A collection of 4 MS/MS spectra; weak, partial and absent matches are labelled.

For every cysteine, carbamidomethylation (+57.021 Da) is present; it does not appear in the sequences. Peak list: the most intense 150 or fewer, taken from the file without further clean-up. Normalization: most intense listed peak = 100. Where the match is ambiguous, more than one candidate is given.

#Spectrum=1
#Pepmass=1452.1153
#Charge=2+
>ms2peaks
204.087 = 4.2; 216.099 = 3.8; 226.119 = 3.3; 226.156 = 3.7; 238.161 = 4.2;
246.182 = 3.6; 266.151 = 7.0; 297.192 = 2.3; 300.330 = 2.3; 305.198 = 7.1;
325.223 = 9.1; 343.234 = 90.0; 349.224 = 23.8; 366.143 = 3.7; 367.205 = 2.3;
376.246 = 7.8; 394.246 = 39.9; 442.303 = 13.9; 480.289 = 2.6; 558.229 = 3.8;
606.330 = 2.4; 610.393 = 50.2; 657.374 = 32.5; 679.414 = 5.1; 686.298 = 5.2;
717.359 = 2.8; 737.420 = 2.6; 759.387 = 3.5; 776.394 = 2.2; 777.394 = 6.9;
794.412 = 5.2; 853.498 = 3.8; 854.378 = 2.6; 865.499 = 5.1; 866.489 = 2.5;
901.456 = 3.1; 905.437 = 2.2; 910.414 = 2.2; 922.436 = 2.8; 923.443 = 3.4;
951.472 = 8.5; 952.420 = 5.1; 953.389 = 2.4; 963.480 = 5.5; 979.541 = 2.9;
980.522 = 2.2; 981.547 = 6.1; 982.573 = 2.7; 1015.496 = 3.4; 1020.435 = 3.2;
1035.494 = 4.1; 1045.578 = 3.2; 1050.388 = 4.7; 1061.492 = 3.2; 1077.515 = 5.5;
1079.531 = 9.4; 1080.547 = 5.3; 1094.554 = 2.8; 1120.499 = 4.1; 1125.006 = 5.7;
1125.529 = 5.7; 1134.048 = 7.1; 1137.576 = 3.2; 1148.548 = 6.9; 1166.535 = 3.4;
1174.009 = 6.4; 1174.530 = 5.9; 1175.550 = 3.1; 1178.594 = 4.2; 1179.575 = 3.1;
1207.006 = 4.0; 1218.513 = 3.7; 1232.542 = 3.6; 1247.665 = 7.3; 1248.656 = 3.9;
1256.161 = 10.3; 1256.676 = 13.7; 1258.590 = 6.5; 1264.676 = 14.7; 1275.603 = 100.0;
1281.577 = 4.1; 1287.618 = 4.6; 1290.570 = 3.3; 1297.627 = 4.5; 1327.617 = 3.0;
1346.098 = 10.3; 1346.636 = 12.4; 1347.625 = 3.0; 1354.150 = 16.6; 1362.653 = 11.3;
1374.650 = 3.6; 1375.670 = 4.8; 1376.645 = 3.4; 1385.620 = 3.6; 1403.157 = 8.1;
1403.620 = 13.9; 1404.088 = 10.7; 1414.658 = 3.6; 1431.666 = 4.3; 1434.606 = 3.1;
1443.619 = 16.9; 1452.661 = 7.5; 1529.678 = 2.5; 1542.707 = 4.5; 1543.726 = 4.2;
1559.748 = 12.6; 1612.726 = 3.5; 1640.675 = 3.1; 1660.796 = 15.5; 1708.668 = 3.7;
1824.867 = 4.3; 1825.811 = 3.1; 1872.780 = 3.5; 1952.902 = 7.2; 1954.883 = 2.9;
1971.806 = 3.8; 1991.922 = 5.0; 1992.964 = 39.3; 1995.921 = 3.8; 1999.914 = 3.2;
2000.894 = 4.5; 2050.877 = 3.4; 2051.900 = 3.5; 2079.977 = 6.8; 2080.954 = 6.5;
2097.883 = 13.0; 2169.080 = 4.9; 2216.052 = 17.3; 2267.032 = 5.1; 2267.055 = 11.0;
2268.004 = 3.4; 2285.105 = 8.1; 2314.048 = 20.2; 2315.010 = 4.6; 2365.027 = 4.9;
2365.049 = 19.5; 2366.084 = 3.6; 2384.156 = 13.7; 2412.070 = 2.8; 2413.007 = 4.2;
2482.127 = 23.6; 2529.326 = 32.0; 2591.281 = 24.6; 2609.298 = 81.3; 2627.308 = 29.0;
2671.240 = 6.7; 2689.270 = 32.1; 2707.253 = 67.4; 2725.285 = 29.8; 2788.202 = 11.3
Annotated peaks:
y2 +VK 246.18
y3 +P 343.23
y4 +V 442.30
y6 +PA 610.39
y7 +S(ph) 777.39
y8 +W 963.48
y9 +N 1077.52
y12 +PST 1362.65
b2 +KP 226.16
b4 +PA 394.25
b9 951.47
b10 +Q 1079.53
y3-H2O 325.22
y7-H3PO4 679.41
y7-H2O 759.39
y8-H3PO4 865.50
y9-H3PO4 979.54
y12-H3PO4 1264.68
y13-H3PO4 1431.67
y14-NH3 1640.68
b3-H2O 305.20
b7-H3PO4 657.37
b9-H3PO4 853.50
b10-H3PO4 981.55
b11-H3PO4 1148.55
int. PPA 266.15
Candidate sequences:
1) KPPAPPS(ph)PVQS(ph)QS(ph)PSTNWS(ph)PAVPVK, 95%
Mass error: +0.5 ppm; Measured neutral mass: 2902.216 Da

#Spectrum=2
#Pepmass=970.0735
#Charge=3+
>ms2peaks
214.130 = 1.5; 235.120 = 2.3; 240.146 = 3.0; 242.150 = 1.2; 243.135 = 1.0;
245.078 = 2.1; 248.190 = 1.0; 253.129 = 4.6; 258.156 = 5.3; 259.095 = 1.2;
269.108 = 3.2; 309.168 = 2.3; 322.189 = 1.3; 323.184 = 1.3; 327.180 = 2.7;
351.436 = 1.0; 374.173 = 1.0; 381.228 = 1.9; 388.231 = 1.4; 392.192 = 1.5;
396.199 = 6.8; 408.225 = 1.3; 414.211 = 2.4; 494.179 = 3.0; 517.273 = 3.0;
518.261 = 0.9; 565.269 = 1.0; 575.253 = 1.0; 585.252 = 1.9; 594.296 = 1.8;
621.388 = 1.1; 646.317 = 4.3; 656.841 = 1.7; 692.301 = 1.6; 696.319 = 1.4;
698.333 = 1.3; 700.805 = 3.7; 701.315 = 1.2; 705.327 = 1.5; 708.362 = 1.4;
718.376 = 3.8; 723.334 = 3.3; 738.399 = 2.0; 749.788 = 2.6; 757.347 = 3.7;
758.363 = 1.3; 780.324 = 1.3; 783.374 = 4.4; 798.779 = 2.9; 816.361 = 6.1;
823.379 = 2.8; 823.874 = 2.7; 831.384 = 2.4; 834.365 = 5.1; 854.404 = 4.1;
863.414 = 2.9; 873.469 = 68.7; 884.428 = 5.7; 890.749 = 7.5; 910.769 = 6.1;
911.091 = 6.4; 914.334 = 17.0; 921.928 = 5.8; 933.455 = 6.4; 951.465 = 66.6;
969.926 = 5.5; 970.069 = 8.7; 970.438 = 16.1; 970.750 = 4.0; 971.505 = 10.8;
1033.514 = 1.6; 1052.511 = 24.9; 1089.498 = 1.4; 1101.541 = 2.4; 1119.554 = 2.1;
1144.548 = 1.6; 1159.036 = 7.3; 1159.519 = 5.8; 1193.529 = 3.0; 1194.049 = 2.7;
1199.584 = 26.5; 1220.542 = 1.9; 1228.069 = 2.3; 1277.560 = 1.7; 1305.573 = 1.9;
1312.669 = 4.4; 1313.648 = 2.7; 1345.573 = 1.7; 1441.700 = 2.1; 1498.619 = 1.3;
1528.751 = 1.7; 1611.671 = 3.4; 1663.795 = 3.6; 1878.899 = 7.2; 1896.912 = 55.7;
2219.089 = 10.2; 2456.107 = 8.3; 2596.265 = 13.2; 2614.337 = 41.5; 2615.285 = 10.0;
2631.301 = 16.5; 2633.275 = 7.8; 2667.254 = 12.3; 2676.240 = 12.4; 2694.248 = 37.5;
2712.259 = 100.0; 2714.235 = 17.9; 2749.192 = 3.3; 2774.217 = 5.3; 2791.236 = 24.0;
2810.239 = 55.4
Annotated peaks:
y3 +NVR 388.23
y4 +E 517.27
y5 +E 646.32
y6 +H 783.37
y6(2+) 392.19
y7 +A 854.40
y8 +P 951.47
y9 +T 1052.51
y10 +F 1199.58
y11 +I 1312.67
y11(2+) 656.84
y12 +E 1441.70
y13 +S 1528.75
y17 1896.91
y20(2+) +PRS(ph) 1159.04
b2 +RT 258.16
b13(2+) 798.78
y8-H2O 933.46
y17-H2O 1878.90
y20-H3PO4 2219.09
b2-H2O 240.15
b3-H3PO4 327.18
b4-H3PO4 494.18
b6-H3PO4(2+) 374.17
b7-H3PO4 914.33
b13-H3PO4(2+) 749.79
b14-H3PO4 1611.67
prec(3+) 970.07
int. PPSSSE 585.25
Candidate sequences:
1) RTS(ph)S(ph)PRS(ph)PPSSSEIFTPAHEENVR, 35%
2) RTS(ph)S(ph)PRSPPSS(ph)SEIFTPAHEENVR, 15%
3) RTS(ph)S(ph)PRSPPS(ph)SSEIFTPAHEENVR, 10%
4) RTSS(ph)PRS(ph)PPSS(ph)SEIFTPAHEENVR, 5%
5) something unlisted, 35%
Too few site-determining ions to place the modification firmly.
Measured neutral mass: 2907.199 Da

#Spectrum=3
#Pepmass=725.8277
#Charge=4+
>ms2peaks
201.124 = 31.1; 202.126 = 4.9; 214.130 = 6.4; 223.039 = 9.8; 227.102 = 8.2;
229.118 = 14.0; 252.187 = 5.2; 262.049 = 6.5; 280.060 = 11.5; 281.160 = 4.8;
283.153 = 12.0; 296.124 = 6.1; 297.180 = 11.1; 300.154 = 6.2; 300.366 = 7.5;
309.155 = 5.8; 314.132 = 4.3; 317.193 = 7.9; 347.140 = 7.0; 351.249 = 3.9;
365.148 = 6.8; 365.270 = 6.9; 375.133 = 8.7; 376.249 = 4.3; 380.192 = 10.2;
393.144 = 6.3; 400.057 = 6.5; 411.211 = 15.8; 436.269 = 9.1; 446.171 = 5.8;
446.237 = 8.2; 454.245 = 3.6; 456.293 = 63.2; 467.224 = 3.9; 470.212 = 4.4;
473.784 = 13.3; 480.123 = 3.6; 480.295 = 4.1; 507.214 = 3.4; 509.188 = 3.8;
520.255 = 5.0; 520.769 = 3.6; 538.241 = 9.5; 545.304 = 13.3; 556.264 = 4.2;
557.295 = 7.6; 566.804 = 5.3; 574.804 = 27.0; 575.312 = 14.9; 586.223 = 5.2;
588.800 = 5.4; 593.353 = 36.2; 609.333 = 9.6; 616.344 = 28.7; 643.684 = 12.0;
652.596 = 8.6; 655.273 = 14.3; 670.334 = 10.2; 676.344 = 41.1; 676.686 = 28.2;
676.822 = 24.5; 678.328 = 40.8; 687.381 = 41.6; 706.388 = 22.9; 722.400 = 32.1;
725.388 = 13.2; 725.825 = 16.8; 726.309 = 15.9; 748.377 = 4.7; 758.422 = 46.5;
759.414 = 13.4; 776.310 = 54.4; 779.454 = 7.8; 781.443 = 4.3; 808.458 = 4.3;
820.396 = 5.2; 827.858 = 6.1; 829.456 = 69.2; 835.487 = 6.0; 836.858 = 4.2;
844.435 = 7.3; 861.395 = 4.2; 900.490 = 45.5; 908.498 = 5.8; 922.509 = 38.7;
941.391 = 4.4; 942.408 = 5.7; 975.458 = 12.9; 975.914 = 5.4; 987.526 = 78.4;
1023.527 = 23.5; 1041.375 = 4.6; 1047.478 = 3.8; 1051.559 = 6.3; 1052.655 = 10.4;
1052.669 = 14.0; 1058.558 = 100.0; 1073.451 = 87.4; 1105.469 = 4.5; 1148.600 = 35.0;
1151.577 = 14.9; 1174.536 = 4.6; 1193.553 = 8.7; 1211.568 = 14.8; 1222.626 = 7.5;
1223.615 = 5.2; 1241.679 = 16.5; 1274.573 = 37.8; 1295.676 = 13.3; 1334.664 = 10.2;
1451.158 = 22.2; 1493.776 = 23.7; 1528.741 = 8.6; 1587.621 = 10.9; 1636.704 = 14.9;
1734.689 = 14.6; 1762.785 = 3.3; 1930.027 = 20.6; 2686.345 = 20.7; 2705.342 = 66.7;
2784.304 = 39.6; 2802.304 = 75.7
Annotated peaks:
y4 456.29
y5 +H 593.35
y5(2+) 297.18
y6 +E 722.40
y7 +I 835.49
y8 +S 922.51
y9 +E 1051.56
y10 +P 1148.60
y10(2+) 574.80
y11 +F 1295.68
y13 +PT 1493.78
y17(3+) 676.34
b2 +RG 214.13
b4 +S(ph)Q 509.19
b6(2+) +PS 347.14
b3-H3PO4 283.15
b4-H3PO4 411.21
b7-H3PO4 776.31
b11-H3PO4(2+) 655.27
b13-H2O 1587.62
b14-H2O 1734.69
b14-H3PO4(2+) 827.86
prec(4+) 725.83
int. PES-H2O 296.12
int. PES 314.13
int. IEH 380.19
int. SIEH 467.22
int. PESIE 556.26
Candidate sequences:
1) RGS(ph)QPST(ph)PRLS(ph)PTFPESIEHPLAR, 85%
2) RGS(ph)QPS(ph)TPRLS(ph)PTFPESIEHPLAR, 5%
Too few site-determining ions to place the modification firmly.
Mass error: -0.1 ppm; Measured neutral mass: 2899.282 Da

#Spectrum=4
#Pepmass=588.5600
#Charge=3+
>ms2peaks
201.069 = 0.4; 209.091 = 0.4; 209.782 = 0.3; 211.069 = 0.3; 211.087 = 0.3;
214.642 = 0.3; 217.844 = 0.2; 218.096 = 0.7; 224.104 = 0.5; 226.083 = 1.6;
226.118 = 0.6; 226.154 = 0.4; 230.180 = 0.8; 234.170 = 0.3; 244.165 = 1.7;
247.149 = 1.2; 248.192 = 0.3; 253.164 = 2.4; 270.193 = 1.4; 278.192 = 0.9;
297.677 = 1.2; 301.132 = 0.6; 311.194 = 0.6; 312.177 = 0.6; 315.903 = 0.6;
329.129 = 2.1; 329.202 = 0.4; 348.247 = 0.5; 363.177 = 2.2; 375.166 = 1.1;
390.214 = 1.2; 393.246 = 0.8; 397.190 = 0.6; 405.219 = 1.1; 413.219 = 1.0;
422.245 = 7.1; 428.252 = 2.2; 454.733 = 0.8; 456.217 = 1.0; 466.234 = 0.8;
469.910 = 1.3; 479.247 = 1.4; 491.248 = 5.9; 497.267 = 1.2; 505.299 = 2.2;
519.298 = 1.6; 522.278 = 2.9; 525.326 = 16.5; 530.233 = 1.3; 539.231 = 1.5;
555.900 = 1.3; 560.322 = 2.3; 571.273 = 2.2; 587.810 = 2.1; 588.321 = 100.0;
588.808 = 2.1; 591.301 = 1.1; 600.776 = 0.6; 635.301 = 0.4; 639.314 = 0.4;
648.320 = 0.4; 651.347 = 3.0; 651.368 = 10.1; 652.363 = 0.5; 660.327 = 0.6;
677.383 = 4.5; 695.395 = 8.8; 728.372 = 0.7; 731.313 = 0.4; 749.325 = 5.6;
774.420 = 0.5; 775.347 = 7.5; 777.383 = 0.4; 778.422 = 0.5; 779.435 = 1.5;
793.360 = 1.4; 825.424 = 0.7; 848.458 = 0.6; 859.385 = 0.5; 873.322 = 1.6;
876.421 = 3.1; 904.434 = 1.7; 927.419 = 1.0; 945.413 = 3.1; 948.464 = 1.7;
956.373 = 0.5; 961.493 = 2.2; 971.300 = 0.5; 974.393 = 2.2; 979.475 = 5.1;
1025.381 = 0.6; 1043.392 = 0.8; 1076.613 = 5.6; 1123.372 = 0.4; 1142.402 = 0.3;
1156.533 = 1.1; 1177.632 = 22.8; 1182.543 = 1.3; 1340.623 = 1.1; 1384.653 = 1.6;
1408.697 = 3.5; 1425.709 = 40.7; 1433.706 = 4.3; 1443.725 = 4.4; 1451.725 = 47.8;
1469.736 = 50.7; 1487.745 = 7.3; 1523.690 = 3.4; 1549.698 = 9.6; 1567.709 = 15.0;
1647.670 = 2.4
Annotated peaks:
y3(2+) +PRR 214.64
y4 +P 525.33
y6(2+) +TS(ph) 397.19
b2 +IR 270.19
b4 +HD 522.28
b7 +S(ph)S(ph)D 971.30
y5-H3PO4(2+) 297.68
y6-H3PO4 695.40
b2-NH3 253.16
b5-H3PO4 591.30
b7-H3PO4 873.32
prec-H3PO4(3+) 555.90
Candidate sequences:
1) IRHDS(ph)S(ph)DTS(ph)PPRR, 75%
2) something unlisted, 25%
Measured neutral mass: 1762.658 Da

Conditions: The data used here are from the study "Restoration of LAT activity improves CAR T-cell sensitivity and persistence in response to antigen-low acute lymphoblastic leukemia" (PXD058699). The sample was taken from Homo sapiens. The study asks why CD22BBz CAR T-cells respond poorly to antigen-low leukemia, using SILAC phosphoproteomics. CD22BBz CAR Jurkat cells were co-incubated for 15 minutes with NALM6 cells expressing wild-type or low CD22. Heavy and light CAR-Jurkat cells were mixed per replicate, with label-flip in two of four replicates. Enzyme used for proteolysis: trypsin. Tandem mass spectra were obtained on Q Exactive HF-X. Where isotope peaks gave a fragment's charge, it was converted to its singly charged m/z.